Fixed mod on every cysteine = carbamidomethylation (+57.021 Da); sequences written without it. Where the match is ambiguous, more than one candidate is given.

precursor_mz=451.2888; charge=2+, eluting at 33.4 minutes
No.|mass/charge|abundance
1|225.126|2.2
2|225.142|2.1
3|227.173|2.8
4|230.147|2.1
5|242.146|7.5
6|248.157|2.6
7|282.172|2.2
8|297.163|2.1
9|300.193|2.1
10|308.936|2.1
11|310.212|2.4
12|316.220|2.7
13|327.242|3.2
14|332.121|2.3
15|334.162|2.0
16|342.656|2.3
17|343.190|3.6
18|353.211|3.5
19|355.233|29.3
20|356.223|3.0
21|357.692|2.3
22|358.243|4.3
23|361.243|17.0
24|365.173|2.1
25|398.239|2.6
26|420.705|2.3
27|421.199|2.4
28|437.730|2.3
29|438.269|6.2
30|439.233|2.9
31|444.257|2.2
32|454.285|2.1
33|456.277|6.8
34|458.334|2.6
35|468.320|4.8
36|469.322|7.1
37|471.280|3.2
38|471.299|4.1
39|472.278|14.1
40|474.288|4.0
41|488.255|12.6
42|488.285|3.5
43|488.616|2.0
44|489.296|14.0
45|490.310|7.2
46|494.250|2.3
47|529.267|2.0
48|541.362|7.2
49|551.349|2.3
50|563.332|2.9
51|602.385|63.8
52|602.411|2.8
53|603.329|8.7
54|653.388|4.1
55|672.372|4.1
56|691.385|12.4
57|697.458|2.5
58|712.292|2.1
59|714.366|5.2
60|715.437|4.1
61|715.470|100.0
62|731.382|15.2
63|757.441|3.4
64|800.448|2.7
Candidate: SVILQLTK, confident
Modified residues: none; Monoisotopic mass: 900.5644 Da; Share of listed intensity explained: 57%; Bonds covered: 5 of 7; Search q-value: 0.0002; Precursor neutral mass: 900.563 Da; Residues the ladder does not order: S1-V2, T7-K8
Assigned peaks: {"227.173": "internal IL", "230.147": "y2-H2O", "248.157": "y2", "300.193": "b3", "355.233": "internal ILQ", "358.243": "y6²⁺", "361.243": "y3", "468.320": "internal ILQL", "471.299": "y4-H2O", "472.278": "y4-NH3", "489.296": "y4", "602.385": "y5", "697.458": "y6-H2O", "715.470": "y6"}

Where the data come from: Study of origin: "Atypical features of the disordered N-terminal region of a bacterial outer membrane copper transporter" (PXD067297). The sample material stems from Caulobacter vibrioides NA1000. Digestion enzyme: trypsin. Instrument for these spectra: timsTOF Pro.